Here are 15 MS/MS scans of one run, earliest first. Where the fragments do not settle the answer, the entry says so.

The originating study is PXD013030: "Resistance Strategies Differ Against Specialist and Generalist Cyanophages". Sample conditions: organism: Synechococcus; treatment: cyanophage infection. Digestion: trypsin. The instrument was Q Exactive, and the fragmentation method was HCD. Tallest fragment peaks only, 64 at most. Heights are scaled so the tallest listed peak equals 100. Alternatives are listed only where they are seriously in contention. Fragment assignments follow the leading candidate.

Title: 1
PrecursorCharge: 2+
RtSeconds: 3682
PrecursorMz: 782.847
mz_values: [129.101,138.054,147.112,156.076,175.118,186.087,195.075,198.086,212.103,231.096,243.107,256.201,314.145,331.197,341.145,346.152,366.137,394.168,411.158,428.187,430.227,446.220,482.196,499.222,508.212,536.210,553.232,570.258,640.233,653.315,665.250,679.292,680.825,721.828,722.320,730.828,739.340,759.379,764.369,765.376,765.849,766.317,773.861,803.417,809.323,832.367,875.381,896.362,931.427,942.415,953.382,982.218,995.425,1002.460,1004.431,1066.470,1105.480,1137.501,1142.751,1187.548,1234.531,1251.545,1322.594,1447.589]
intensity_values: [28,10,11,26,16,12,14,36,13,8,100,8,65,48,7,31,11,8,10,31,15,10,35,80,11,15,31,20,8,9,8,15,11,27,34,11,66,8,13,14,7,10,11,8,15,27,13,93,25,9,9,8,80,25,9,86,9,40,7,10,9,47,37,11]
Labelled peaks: 147.11 y1 | 331.20 y3 | 446.22 y4 | 809.32 y7 | 896.36 y8 | 995.43 y9 | 1066.47 y10 | 1137.50 y11 | 1251.55 y12 | 1322.59 y13 | 243.11 b2 | 314.15 b3 | 428.19 b4 | 499.22 b5 | 570.26 b6 | 129.10 y1-H2O | 832.37 y8-CH4SO | 931.43 y9-CH4SO | 1187.55 y12-CH4SO | 1234.53 y12-NH3 | 411.16 b4-NH3 | 482.20 b5-NH3 | 553.23 b6-NH3 | 739.34 b8-NH3 | 186.09 NA internal
Possible sequences:
1. (+57.02)-ANANAAVSSM(+15.99)EDPSK [weak]

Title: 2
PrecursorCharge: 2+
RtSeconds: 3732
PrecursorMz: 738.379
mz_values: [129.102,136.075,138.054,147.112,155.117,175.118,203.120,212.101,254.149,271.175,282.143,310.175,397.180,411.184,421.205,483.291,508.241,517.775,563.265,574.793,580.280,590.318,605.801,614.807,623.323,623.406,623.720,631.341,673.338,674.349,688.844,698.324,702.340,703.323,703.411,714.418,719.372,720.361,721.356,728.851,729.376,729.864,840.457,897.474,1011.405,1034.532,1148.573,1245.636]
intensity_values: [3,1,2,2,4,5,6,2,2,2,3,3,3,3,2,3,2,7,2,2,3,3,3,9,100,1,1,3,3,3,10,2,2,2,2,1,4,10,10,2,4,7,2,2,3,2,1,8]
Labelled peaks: 175.12 y1 | 590.32 y5 | 703.41 y6 | 840.46 y7 | 1034.53 y8 | 517.78 y8++ | 1148.57 y9 | 574.79 y9++ | 1245.64 y10 | 623.32 y10++ | 688.84 y11++ | 614.81 y10-NH3++ | 203.12 a2 | 729.38 precursor-H2O++ | 729.86 precursor-NH3++ | 212.10 PN internal
Possible sequences:
1. VMPNH(+57.02)HLSQTVR [weak]
2. VMPNHH(+57.02)LSQTVR [very weak]
The fragments leave the site open.

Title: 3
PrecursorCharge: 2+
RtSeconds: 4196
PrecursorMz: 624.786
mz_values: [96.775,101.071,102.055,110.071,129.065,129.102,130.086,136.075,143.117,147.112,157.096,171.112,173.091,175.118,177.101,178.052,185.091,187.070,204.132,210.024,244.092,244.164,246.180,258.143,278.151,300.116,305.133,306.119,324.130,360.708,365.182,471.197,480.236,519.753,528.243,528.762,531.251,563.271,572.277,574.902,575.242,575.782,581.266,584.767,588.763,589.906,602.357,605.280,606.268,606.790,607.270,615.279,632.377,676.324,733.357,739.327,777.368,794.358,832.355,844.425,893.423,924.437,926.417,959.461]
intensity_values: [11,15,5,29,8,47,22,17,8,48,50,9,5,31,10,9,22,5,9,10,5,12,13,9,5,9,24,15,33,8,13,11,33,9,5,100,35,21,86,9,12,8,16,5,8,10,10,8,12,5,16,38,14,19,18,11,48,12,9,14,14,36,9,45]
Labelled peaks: 175.12 y1 | 605.28 y5 | 676.32 y6 | 777.37 y7 | 924.44 y8 | 531.25 y9++ | 588.76 y10++ | 187.07 b2 | 324.13 b3 | 471.20 b4 | 306.12 b3-H2O | 615.28 precursor-H2O++ | 102.06 Imm-E | 110.07 Imm-H
Possible sequences:
1. ADHFTAEEATR selected as M+1 [very strong]

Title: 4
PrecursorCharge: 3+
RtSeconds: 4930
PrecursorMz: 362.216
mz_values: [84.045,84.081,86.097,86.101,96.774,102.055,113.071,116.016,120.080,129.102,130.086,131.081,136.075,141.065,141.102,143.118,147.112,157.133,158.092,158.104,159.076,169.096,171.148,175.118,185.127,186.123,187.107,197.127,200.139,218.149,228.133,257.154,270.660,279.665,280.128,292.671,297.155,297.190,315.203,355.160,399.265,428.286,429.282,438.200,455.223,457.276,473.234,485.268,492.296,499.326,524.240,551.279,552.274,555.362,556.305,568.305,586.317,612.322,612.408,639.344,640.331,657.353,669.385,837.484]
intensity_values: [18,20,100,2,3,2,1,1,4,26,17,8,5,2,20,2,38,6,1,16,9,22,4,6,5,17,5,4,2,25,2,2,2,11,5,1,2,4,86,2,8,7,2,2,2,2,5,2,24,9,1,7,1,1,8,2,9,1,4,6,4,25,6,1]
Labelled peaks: 147.11 y1 | 218.15 y2 | 315.20 y3 | 158.10 y3++ | 428.29 y4 | 499.33 y5 | 612.41 y6 | 399.27 y7++ | 492.30 y9++ | 159.08 b2 | 473.23 b4 | 586.32 b5 | 657.35 b6 | 129.10 y1-H2O | 130.09 y1-NH3 | 200.14 y2-H2O | 297.19 y3-H2O | 141.07 b2-H2O | 455.22 b4-H2O | 568.31 b5-H2O | 639.34 b6-H2O | 640.33 b6-NH3 | 131.08 a2 | 141.10 PA-CO internal | 157.13 IA-CO internal | 169.10 PA internal | 185.13 IA internal | 485.27 GEK(+57.02)I internal | 84.05 Imm-E-H2O | 84.08 Imm-K-NH3 | 86.10 Imm-L/I | 102.06 Imm-E
Possible sequences:
1. TGEK(+57.02)IAIPAK [moderate]

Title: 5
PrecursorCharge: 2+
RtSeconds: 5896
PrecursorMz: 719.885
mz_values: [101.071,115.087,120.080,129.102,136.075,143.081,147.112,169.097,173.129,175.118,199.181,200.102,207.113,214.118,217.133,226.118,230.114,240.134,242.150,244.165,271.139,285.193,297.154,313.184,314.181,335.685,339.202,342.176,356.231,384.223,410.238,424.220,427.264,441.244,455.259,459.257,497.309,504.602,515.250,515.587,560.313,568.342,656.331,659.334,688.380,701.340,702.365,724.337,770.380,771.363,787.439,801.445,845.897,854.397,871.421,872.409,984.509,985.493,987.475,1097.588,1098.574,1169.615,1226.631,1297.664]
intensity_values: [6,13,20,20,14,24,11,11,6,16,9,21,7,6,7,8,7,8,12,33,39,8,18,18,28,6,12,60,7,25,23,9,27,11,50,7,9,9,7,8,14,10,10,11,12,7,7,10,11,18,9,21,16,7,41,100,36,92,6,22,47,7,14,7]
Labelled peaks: 147.11 y1 | 244.17 y2 | 459.26 y4 | 656.33 y6 | 770.38 y7 | 871.42 y8 | 984.51 y9 | 1097.59 y10 | 143.08 b2 | 214.12 b3 | 271.14 b4 | 342.18 b5 | 455.26 b6 | 568.34 b7 | 129.10 y1-H2O | 441.24 y4-H2O | 854.40 y8-NH3 | 115.09 a2 | 314.18 a5 | 427.26 a6 | 200.10 AAG internal | 242.15 GAL internal | 313.18 AGAL internal | 101.07 Imm-Q
Possible sequences:
1. AAAGALITNT(-18.01)NSQPK [weak]
2. AAAGALITNTNS(-18.01)QPK [very weak]
The fragments leave the site open.

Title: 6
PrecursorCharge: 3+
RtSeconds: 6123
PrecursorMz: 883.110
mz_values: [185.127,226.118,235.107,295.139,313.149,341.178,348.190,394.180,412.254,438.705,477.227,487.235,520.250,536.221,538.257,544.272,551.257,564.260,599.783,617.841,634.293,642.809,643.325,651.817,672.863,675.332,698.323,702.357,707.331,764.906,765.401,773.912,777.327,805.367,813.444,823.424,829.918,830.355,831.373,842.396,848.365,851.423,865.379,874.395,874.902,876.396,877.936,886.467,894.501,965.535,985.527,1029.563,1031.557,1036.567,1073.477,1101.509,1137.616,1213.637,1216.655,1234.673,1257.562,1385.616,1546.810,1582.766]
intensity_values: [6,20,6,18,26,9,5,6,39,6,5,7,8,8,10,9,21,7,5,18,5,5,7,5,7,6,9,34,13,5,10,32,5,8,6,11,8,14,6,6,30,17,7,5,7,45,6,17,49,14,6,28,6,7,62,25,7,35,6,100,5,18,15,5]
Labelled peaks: 412.25 y4 | 894.50 y10 | 965.54 y11 | 1036.57 y12 | 1137.62 y13 | 1234.67 y14 | 617.84 y14++ | 1546.81 y17 | 773.91 y17++ | 886.47 y19++ | 564.26 b5 | 805.37 b8 | 876.40 b9 | 438.71 b9++ | 487.24 b10++ | 1101.51 b11 | 551.26 b11++ | 599.78 b12++ | 707.33 b14++ | 1216.66 y14-H2O | 672.86 y15-H2O++ | 764.91 y17-H2O++ | 765.40 y17-NH3++ | 477.23 b4-H2O | 394.18 b8-H2O++ | 634.29 b13-H2O++ | 698.32 b14-H2O++ | 226.12 PQ internal | 295.14 QPS-H2O internal | 313.15 QPS internal | 341.18 PTAA internal | 538.26 PQPSQ internal
Possible sequences:
1. M(+15.99)HPIS(-18.01)PGSAPQPSQPTAAPTAAAAPPAK [very weak]
2. M(+15.99)HPISPGS(-18.01)APQPSQPTAAPTAAAAPPAK [very weak]
The fragments leave the site open.

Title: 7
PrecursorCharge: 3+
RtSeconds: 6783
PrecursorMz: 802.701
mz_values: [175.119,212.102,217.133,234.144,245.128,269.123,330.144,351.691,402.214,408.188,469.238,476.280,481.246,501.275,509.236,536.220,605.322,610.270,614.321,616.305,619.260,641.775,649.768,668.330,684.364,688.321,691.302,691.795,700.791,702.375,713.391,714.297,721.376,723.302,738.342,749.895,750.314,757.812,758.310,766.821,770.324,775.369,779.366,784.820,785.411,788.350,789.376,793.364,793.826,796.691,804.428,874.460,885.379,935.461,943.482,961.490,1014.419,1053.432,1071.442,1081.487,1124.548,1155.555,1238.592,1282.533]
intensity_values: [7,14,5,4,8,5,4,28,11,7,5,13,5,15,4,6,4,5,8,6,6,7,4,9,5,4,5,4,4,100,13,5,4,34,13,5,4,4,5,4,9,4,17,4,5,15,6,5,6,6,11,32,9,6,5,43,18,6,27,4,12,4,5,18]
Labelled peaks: 234.14 y2 | 476.28 y4 | 605.32 y5 | 702.38 y6 | 351.69 y6++ | 402.21 y7++ | 874.46 y8 | 961.49 y9 | 481.25 y9++ | 1124.55 y10 | 1238.59 y11 | 668.33 y12++ | 1081.49 y19++ | 245.13 b2 | 408.19 b3 | 509.24 b4 | 738.34 b6 | 885.38 b7 | 1014.42 b8 | 1071.44 b9 | 1282.53 b11 | 684.36 y6-H2O | 785.41 y7-H2O | 943.48 y9-H2O | 688.32 y13-NH3++ | 1053.43 b9-H2O | 217.13 a2 | 796.69 precursor-H2O+++ | 212.10 PN internal | 269.12 GPN internal | 469.24 PEGK(+57.02) internal
Possible sequences:
1. FPYTTQM(+15.99)EGPNYSATPEGK(+57.02)SK [moderate]

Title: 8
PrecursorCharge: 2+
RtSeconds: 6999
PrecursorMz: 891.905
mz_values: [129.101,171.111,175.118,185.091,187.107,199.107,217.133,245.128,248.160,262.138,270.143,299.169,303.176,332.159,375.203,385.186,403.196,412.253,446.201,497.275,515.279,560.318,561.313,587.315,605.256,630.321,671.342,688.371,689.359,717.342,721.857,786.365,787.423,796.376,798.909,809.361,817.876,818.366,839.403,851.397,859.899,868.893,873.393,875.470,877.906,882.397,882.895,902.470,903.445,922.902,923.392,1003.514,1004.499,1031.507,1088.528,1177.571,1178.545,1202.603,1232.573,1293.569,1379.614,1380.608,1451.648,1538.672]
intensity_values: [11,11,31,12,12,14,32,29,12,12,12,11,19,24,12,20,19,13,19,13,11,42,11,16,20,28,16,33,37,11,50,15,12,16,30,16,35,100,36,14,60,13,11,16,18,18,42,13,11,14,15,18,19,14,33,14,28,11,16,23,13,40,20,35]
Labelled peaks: 175.12 y1 | 303.18 y2 | 560.32 y5 | 688.37 y6 | 902.47 y8 | 1031.51 y9 | 1178.55 y10 | 1293.57 y11 | 1380.61 y12 | 1451.65 y13 | 1538.67 y14 | 818.37 y15++ | 245.13 b2 | 332.16 b3 | 403.20 b4 | 605.26 b6 | 671.34 y6-NH3 | 786.37 y15-CH4SO++ | 809.36 y15-H2O++ | 385.19 b4-H2O | 217.13 a2 | 375.20 a4 | 859.90 precursor-CH4SO++ | 882.90 precursor-H2O++ | 185.09 PS internal
Possible sequences:
1. FPSASDM(+15.99)ES(+27.99)VQGSIQR [strong]

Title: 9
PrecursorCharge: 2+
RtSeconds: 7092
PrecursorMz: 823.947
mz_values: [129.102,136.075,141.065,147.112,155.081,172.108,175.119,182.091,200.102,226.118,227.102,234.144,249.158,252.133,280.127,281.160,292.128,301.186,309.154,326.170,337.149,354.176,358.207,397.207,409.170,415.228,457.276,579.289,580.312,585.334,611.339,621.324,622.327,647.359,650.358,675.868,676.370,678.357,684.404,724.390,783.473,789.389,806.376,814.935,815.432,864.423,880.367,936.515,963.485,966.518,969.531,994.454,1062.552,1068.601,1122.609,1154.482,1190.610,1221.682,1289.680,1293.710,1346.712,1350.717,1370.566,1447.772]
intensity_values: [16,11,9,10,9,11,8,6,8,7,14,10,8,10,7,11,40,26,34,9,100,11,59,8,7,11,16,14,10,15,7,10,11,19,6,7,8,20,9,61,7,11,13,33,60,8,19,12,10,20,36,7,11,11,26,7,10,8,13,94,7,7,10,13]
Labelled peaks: none made
Possible sequences: unidentified

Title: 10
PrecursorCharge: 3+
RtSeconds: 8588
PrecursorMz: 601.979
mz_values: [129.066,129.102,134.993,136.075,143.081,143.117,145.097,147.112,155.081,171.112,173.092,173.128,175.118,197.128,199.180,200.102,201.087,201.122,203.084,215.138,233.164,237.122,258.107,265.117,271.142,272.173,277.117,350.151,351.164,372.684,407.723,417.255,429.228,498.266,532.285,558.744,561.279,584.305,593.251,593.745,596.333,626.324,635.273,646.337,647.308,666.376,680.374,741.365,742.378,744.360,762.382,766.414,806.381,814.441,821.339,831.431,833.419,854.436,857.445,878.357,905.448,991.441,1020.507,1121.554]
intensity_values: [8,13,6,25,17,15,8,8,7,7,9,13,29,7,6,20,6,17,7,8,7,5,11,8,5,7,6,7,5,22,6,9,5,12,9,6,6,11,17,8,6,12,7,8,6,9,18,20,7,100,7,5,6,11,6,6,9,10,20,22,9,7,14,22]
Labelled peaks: 175.12 y1 | 417.26 y3 | 532.29 y4 | 647.31 y5 | 744.36 y6 | 372.68 y6++ | 857.45 y7 | 429.23 y7++ | 1020.51 y8 | 1121.55 y9 | 561.28 y9++ | 646.34 y11++ | 831.43 y15++ | 143.08 b2 | 200.10 b3 | 271.14 b4 | 766.41 b9-H2O | 129.07 AG internal | 143.12 LG-CO internal | 171.11 LG internal | 173.09 AE-CO internal | 197.13 IT-H2O internal | 201.09 AE internal | 215.14 IT internal | 237.12 TY-CO internal | 258.11 GAE internal | 265.12 TY internal | 136.08 Imm-Y
Possible sequences:
1. AAGAELGITYLPDDK(+57.02)GR [moderate]

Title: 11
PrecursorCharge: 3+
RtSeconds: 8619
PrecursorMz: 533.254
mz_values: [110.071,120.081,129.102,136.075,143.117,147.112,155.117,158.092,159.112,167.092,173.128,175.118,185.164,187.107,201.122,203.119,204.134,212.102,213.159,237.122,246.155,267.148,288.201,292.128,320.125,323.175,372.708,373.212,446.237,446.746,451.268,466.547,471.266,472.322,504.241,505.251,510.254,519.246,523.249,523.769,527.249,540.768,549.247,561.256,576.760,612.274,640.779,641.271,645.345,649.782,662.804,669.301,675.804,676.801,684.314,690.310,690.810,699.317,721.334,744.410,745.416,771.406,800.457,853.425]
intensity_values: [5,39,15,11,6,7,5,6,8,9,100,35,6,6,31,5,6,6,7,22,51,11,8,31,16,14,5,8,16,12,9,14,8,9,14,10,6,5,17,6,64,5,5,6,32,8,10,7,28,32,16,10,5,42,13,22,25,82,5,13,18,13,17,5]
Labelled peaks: 175.12 y1 | 246.16 y2 | 446.24 y4 | 549.25 y10++ | 649.78 y12++ | 699.32 y13++ | 466.55 y13+++ | 504.24 y14+++ | 201.12 b2 | 158.09 y1-NH3 | 640.78 y12-H2O++ | 641.27 y12-NH3++ | 690.31 y13-H2O++ | 690.81 y13-NH3++ | 173.13 a2 | 527.25 precursor-H2O+++ | 159.11 VS-CO internal | 185.16 IV-CO internal | 187.11 VS internal | 213.16 IV internal
Possible sequences:
1. SIVSNSIINADAEAR, carrying a calcium ion in place of two protons (+37.947 Da) at an undetermined site [very weak]

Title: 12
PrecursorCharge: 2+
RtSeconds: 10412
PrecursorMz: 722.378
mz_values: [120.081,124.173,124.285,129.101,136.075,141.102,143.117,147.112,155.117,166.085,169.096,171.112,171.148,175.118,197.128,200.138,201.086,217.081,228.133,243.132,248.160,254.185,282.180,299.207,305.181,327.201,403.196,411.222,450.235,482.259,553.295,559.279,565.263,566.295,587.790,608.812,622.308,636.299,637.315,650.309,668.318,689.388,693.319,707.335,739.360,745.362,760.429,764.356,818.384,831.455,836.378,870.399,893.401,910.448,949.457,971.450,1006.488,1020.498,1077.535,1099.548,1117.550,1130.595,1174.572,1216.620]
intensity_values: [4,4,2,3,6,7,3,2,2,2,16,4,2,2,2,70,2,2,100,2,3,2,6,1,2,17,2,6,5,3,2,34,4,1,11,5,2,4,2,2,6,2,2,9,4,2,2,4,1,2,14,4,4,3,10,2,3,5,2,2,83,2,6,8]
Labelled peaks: none made
Possible sequences: no peptide assigned

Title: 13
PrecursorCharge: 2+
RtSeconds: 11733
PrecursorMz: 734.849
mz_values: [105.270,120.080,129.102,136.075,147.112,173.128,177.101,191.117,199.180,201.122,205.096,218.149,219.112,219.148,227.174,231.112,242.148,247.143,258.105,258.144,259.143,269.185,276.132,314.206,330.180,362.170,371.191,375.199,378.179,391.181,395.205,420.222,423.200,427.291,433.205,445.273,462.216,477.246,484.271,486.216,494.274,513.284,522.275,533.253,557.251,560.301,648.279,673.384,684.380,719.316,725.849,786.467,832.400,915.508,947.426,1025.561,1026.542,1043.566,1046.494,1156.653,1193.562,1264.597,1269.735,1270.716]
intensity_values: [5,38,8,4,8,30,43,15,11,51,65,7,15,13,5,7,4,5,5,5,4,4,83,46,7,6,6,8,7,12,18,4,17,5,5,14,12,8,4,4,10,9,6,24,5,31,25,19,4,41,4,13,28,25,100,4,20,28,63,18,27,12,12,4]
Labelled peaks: 147.11 y1 | 391.18 y3 | 462.22 y4 | 533.25 y5 | 648.28 y6 | 719.32 y7 | 832.40 y8 | 947.43 y9 | 1046.49 y10 | 1264.60 y12 | 205.10 b2 | 276.13 b3 | 423.20 b4 | 129.10 y1-H2O | 258.14 y2-H2O | 177.10 a2 | 395.21 a4 | 725.85 precursor-H2O++ | 191.12 FA-CO internal | 219.11 FA internal | 219.15 FV-CO internal | 247.14 FV internal | 258.11 AN(+0.98)A internal | 362.17 FVD internal | 371.19 LAN(+0.98)A internal | 433.21 AFVD internal | 120.08 Imm-F
Possible sequences:
1. GFAFVDLAN(+0.98)AADEK [very strong]

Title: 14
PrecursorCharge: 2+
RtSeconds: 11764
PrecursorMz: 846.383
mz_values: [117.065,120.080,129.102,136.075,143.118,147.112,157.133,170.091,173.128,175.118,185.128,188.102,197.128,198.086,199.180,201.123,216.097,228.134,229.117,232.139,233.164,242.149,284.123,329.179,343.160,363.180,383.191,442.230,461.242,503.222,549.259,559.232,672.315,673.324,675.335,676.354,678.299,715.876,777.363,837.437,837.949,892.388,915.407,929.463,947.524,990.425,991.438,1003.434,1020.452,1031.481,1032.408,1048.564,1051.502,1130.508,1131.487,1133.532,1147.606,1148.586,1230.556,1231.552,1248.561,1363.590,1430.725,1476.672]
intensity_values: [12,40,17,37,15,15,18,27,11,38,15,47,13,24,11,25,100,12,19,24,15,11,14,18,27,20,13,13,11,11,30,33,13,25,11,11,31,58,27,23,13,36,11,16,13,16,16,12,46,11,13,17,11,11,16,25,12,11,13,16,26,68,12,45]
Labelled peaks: 175.12 y1 | 232.14 y2 | 363.18 y3 | 549.26 y4 | 678.30 y5 | 777.36 y6 | 892.39 y7 | 1020.45 y8 | 1133.53 y9 | 1248.56 y10 | 1363.59 y11 | 1476.67 y12 | 216.10 b2 | 329.18 b3 | 559.23 b5 | 672.32 b6 | 915.41 b8 | 1003.43 y8-NH3 | 1230.56 y10-H2O | 198.09 b2-H2O | 117.07 a1 | 188.10 a2 | 157.13 AI-CO internal | 185.13 AI internal | 201.12 ID-CO internal | 229.12 ID internal | 242.15 LQ internal | 343.16 QDV internal | 1231.55 y10-H2O 13C
Possible sequences:
1. (+57.02)-SAIDDLQDVEWMGR [moderate]

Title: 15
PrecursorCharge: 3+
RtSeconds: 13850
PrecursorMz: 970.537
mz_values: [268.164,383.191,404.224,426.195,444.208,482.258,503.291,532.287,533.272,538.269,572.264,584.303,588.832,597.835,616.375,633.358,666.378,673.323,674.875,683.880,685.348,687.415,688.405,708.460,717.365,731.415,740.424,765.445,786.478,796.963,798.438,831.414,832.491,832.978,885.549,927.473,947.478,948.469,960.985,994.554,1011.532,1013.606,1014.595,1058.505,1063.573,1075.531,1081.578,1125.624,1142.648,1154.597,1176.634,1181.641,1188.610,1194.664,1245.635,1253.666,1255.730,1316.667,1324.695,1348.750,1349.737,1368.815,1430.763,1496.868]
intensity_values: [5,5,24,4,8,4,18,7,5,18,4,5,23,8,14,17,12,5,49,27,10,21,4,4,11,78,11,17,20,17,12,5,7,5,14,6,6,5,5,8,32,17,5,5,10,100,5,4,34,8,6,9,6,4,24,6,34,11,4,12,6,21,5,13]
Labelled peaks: 717.37 y7 | 831.41 y8 | 1075.53 y10 | 538.27 y10++ | 1188.61 y11 | 1245.64 y12 | 1316.67 y13 | 268.16 b3 | 383.19 b4 | 482.26 b5 | 666.38 b7 | 765.45 b8 | 994.55 b11 | 1081.58 b12 | 1194.66 b13 | 1011.53 y10-CH4SO | 1058.51 y10-NH3 | 1181.64 y12-CH4SO | 1063.57 b12-H2O | 1348.75 b15-H2O
Possible sequences:
1. VPADVLAVTGASIATLLAGIPFNGPM(+15.99)AAVR selected as M+1 [strong]